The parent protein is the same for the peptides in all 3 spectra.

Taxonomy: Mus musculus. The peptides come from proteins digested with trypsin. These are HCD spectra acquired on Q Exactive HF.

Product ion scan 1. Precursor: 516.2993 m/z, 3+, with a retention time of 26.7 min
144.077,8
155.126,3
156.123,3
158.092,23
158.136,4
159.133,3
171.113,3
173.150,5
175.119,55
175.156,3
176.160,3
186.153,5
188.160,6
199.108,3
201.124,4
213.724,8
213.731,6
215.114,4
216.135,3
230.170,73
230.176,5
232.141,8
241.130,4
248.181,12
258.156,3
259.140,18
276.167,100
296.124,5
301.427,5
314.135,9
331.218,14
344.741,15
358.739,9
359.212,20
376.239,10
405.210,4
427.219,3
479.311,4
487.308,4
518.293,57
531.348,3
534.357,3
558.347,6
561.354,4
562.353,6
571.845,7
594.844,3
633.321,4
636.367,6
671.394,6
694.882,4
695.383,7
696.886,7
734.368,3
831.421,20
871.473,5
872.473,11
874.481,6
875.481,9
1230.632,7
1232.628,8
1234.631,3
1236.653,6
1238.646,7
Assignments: 175.119 y1 | 276.167 y2 | 405.210 y3 | 518.293 y4 | 633.321 y5 | 734.368 y6 | 831.421 y7 | 594.844 y8++ | 359.212 b1 | 358.739 b2++ | 571.845 b6++ | 636.367 b7++ | 158.092 y1-NH3 | 258.156 y2-H2O | 259.140 y2-NH3 | 331.218 a1 | 171.113 int PT-CO | 199.108 int PT | 296.124 int PTD-H2O | 314.135 int PTD | 427.219 int PTDL | 671.394 int K(+229.16)PTD | 230.170 tag ion
Peptide candidates:
1. (+229.16)-EK(+229.16)PTDLETR (confidence 99%)

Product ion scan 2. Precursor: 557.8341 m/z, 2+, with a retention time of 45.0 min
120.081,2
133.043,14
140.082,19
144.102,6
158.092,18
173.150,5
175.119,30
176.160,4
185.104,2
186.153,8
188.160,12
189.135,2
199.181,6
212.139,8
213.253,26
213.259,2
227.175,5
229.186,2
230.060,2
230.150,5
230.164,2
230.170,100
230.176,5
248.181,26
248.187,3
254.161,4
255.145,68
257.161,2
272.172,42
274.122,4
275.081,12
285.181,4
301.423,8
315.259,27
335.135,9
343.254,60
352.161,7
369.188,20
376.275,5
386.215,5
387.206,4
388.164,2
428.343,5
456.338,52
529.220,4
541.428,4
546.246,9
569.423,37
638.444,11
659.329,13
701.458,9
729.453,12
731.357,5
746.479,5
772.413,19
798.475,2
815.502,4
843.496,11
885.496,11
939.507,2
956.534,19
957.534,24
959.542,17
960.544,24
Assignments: 175.119 y1 | 272.172 y2 | 386.215 y3 | 546.246 y4 | 659.329 y5 | 772.413 y6 | 343.254 b1 | 456.338 b2 | 569.423 b3 | 729.453 b4 | 843.496 b5 | 158.092 y1-NH3 | 254.161 y2-H2O | 255.145 y2-NH3 | 369.188 y3-NH3 | 529.220 y4-NH3 | 315.259 a1 | 428.343 a2 | 541.428 a3 | 701.458 a4 | 815.502 a5 | 199.181 int LL-CO | 227.175 int LL | 274.122 int LC(+57.02) | 275.081 int C(+57.02)N | 387.206 int LLC(+57.02) | 388.164 int LC(+57.02)N | 133.043 imm. C(cam) | 230.170 tag ion
Peptide candidates:
1. (+229.16)-LLLC(+57.02)NPR (confidence 99%)

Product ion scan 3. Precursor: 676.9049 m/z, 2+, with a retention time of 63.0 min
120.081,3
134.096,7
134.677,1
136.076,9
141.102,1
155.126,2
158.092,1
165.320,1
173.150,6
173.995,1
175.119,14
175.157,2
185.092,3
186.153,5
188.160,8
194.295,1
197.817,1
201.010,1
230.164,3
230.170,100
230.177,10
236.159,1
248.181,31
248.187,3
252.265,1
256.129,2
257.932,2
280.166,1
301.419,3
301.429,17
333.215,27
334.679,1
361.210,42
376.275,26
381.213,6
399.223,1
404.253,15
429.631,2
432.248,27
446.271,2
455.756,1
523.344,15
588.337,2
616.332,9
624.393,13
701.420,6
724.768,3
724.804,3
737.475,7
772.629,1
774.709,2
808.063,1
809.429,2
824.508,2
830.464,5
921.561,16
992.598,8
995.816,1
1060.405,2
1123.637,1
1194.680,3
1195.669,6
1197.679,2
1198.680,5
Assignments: 376.275 y1 | 523.344 y2 | 624.393 y3 | 737.475 y4 | 824.508 y5 | 921.561 y6 | 992.598 y7 | 361.210 b1 | 432.248 b2 | 616.332 b4 | 830.464 b6 | 333.215 a1 | 404.253 a2 | 588.337 a4 | 185.092 int PS | 256.129 int APS | 399.223 int PSLT | 120.081 imm. F | 230.170 tag ion
Peptide candidates:
1. (+229.16)-MAPSLTFK(+229.16) (confidence 99%)

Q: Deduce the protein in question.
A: Neurofibromin (Nf1, Q04690).